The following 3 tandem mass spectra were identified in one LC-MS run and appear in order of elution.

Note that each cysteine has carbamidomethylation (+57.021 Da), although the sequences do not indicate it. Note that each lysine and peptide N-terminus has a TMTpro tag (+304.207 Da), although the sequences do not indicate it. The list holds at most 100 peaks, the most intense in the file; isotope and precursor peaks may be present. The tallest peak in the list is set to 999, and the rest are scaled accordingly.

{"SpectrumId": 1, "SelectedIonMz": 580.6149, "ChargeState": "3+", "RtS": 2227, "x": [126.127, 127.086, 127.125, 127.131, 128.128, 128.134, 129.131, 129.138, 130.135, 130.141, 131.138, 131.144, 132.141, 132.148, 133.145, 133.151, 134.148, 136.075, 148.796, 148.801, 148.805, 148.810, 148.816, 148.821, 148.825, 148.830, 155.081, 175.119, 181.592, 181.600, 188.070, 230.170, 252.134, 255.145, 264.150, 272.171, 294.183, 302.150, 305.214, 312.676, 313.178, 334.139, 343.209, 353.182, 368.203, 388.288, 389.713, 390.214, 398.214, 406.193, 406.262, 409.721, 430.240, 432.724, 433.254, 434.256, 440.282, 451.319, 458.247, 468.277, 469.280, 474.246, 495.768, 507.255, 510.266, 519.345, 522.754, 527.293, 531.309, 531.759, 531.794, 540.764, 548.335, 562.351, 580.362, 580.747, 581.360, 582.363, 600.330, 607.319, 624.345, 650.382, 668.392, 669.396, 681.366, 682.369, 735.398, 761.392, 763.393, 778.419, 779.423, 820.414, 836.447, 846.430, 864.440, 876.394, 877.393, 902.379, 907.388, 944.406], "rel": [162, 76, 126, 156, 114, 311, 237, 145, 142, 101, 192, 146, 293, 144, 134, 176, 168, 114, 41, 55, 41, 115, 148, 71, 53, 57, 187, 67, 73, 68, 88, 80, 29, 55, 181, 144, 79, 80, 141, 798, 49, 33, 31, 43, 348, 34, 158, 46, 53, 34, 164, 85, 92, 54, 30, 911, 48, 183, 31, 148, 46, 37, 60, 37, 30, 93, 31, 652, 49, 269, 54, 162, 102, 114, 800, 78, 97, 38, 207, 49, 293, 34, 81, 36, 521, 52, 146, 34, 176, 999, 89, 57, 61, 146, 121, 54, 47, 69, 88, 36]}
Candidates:
1. EPS(ph)YTPGPPSAPR	almost certain
Modifications: phosphorylation on S3 | Share of listed intensity explained: 66% | Bond coverage: 10 of 12
Peak labels:
ion	m/z
tag reporter	126.127
int PG-CO	127.086
tag reporter	127.125
tag reporter	127.131
tag reporter	128.128
tag reporter	128.134
tag reporter	129.131
tag reporter	129.138
tag reporter	130.135
tag reporter	130.141
tag reporter	131.138
tag reporter	131.144
tag reporter	132.141
tag reporter	132.148
tag reporter	133.145
tag reporter	133.151
tag reporter	134.148
Y immonium	136.075
int PG	155.081
y1	175.119
int PGP	252.134
y2-NH3	255.145
y5++	264.150
y2	272.171
whole tag	305.214
y6++	312.676
y6++ isotope	313.178
y3	343.209
int TPGP	353.182
y8++	389.713
y8++ isotope	390.214
a1	406.262
y4	430.240
b1	434.256
int PGPPSA	507.255
y5-NH3	510.266
y5	527.293
b2	531.309
b3-H3PO4	600.330
y6-NH3	607.319
y6	624.345
y7	681.366
y7 isotope	682.369
y8-NH3	761.392
b4-H3PO4	763.393
y8	778.419
y8 isotope	779.423
b5-H3PO4	864.440
b5-H2O	944.406

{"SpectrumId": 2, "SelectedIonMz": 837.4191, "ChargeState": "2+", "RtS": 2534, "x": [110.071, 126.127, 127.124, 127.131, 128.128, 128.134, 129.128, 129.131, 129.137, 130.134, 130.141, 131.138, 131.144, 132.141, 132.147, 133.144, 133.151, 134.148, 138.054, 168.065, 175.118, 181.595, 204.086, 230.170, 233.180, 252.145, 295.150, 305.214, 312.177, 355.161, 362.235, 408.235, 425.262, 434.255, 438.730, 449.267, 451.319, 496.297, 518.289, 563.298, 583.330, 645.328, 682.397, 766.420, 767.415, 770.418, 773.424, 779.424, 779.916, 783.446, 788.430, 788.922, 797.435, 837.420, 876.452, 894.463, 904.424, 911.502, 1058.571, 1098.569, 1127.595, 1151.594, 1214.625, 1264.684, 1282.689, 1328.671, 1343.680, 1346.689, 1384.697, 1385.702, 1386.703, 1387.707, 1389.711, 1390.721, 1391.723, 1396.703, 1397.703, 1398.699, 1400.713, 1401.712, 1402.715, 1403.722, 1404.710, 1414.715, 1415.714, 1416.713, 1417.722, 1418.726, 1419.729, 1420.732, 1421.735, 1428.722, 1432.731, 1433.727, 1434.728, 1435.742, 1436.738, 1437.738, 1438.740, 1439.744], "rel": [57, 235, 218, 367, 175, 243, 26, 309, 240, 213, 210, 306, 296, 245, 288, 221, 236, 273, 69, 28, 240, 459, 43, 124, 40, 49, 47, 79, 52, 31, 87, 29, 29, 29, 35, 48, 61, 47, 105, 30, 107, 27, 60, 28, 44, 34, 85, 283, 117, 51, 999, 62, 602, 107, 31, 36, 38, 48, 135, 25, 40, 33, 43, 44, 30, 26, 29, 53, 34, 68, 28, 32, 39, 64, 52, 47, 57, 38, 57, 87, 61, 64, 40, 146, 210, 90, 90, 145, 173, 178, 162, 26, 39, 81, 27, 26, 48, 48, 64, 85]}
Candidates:
1. GSS(ph)FQTVSALHR	almost certain
Modifications: phosphorylation on S3 | Share of listed intensity explained: 58% | Bond coverage: 11 of 11
Peak labels:
ion	m/z
H immonium	110.071
tag reporter	126.127
tag reporter	127.124
tag reporter	127.131
tag reporter	128.128
tag reporter	128.134
tag reporter	129.128
tag reporter	129.131
tag reporter	129.137
tag reporter	130.134
tag reporter	130.141
tag reporter	131.138
tag reporter	131.144
tag reporter	132.141
tag reporter	132.147
tag reporter	133.144
tag reporter	133.151
tag reporter	134.148
y1	175.118
y2-NH3	295.150
whole tag	305.214
y2	312.177
b1	362.235
y3-NH3	408.235
y3	425.262
b2	449.267
y4	496.297
b3-H3PO4	518.289
y5	583.330
y6	682.397
y7-NH3	766.420
y7	783.446
precursor-H3PO4++	788.430
precursor++	837.420
b6-H3PO4	894.463
y8	911.502
y9	1058.571
y10-H3PO4	1127.595
b9-H3PO4	1151.594
y11-H3PO4	1214.625
b10-H3PO4	1264.684

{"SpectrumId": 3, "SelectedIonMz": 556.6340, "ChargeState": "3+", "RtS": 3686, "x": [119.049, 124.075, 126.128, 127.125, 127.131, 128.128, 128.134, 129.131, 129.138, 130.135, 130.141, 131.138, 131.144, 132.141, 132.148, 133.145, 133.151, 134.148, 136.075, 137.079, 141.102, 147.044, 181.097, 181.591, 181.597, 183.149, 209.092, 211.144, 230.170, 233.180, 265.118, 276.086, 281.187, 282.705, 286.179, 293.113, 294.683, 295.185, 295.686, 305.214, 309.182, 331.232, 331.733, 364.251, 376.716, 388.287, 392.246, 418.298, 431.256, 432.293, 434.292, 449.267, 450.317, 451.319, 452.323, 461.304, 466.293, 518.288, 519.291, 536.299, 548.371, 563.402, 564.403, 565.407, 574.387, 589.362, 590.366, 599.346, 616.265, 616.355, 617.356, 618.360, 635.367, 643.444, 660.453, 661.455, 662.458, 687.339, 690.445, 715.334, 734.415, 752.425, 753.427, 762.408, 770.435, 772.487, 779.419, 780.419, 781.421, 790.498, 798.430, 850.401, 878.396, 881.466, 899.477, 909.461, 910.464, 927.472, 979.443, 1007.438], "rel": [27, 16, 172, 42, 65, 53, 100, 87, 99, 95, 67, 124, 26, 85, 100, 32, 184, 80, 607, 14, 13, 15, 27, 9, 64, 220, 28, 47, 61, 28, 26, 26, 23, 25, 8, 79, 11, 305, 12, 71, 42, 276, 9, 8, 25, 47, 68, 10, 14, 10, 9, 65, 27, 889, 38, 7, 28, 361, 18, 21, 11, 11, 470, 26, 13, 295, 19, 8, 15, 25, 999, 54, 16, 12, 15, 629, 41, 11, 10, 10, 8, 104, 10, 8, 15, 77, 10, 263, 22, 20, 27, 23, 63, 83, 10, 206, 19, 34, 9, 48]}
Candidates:
1. SGS(ph)VYEPLK	almost certain
Modifications: phosphorylation on S3 | Share of listed intensity explained: 82% | Bond coverage: 8 of 8
Peak labels:
ion	m/z
tag reporter	126.128
tag reporter	127.125
tag reporter	127.131
tag reporter	128.128
tag reporter	128.134
tag reporter	129.131
tag reporter	129.138
tag reporter	130.135
tag reporter	130.141
tag reporter	131.138
tag reporter	131.144
tag reporter	132.141
tag reporter	132.148
tag reporter	133.145
tag reporter	133.151
tag reporter	134.148
Y immonium	136.075
Y immonium isotope	137.079
int PL-CO	183.149
int PL	211.144
int YE-CO	265.118
y2++	282.705
int YE	293.113
whole tag	305.214
y3++	331.232
y3++ isotope	331.733
a1	364.251
b1	392.246
b2-H2O	431.256
y1-NH3	434.292
b2	449.267
y1	451.319
y1 isotope	452.323
b3-H3PO4	518.288
b3-H3PO4 isotope	519.291
y2	564.403
y2 isotope	565.407
b3	616.265
b4-H3PO4	617.356
b4-H3PO4 isotope	618.360
y3-H2O	643.444
y3	661.455
y3 isotope	662.458
a4	687.339
b4	715.334
y4-H2O	772.487
b5-H3PO4	780.419
b5-H3PO4 isotope	781.421
y4	790.498
a5	850.401
b5	878.396
b6-H3PO4	909.461
b6-H3PO4 isotope	910.464
a6	979.443
b6	1007.438

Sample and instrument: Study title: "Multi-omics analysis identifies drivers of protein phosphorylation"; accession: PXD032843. Sample from Mus musculus. Sample details: strain: Collaborative Cross strains (mixed in multiplex); material: heart; treatment: fasted 6 hours; extract: Fe-NTA phosphopeptide enrichment; multiplexed samples: male and female mice of 58 Collaborative Cross strains plus pooled reference. Digestion of the proteins employed trypsin. The technique used to fragment the peptides was HCD.